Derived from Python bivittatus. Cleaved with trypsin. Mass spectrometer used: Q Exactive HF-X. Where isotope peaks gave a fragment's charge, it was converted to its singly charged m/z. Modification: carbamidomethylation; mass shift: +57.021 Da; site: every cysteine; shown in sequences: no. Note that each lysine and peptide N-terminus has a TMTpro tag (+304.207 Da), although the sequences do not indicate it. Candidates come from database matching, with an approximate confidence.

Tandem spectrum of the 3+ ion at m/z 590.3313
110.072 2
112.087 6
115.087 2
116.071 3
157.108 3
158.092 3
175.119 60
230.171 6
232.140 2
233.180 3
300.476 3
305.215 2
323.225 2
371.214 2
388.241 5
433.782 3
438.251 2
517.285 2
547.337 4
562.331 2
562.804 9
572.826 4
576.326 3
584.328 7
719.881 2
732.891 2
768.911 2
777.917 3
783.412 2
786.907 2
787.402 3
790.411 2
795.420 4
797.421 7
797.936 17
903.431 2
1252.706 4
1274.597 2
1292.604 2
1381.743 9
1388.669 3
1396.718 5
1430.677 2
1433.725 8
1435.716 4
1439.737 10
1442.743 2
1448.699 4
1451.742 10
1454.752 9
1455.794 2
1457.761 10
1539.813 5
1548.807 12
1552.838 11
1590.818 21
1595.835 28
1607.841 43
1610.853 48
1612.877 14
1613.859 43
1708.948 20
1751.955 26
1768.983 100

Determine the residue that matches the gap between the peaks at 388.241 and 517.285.
The interval measures 129.044 and matches glutamate (E), residue mass 129.043.

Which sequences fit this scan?
KEQEEEGRR (confidence 99%)

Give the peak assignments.
imm(R-NH3) 112.09; y1-H2O 157.11; y1-NH3 158.09; y1 175.12; cleaved tag 305.22; y3-NH3 371.21; y3 388.24; b2^2 433.78; y4 517.29; b4^2 562.33; p-H2O^3 584.33; b7^2 719.88; b8^2 797.94; y7 903.43; b5 1252.71; b6 1381.74; p 1768.98

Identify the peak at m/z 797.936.
Ion: b8^2. m/z: 797.936. Corresponds to the first 8 residues (KEQEEEGR), charge 2+.

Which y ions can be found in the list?
y1, y3, y4 and y7.

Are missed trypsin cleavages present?
Missed cleavages: 2; C-terminal to K1 and R8.